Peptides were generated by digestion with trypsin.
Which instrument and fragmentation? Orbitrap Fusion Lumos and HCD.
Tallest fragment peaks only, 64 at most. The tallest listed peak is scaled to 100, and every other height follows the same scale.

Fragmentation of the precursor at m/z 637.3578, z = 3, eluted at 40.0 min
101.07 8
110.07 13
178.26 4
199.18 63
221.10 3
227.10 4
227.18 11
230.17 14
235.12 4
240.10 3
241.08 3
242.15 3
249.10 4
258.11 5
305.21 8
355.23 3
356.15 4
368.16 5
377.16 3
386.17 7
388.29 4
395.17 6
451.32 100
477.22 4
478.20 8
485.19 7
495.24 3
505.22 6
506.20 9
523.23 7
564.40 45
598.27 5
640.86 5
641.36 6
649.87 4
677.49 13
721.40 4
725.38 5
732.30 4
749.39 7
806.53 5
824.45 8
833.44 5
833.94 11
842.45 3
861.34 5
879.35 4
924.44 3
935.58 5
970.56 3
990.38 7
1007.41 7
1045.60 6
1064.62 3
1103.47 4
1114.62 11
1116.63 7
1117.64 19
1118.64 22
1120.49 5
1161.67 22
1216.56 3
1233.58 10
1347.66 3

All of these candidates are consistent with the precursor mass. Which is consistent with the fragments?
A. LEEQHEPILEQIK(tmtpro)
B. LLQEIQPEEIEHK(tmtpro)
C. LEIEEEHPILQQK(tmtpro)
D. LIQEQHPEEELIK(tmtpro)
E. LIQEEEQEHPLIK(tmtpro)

D - LIQEQHPEEELIK(tmtpro). b and y ions matched to peaks: 2 for A, 4 for B, 1 for C, 13 for D and 7 for E.

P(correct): 99%
Ion assignments:
451.32,y1
564.40,y2
677.49,y3
806.53,y4
935.58,y5
1064.62,y6
1161.67,y7
649.87,y8++
842.45,y11++
227.18,b2
355.23,b3
749.39,b6
1233.58,b10
640.86,y8-H2O++
833.44,y11-H2O++
833.94,y11-NH3++
1216.56,b10-NH3
199.18,a2
721.40,a6
227.10,int PE
235.12,int HP
240.10,int QE-H2O
242.15,int IQ
258.11,int QE
356.15,int PEE
368.16,int QEQ-H2O
377.16,int EQH-H2O
386.17,int QEQ
395.17,int EQH
485.19,int PEEE
523.23,int QEQH
598.27,int PEEEL
101.07,imm Q
110.07,imm H
305.21,cleaved tag
641.36,y8-H2O++ isotope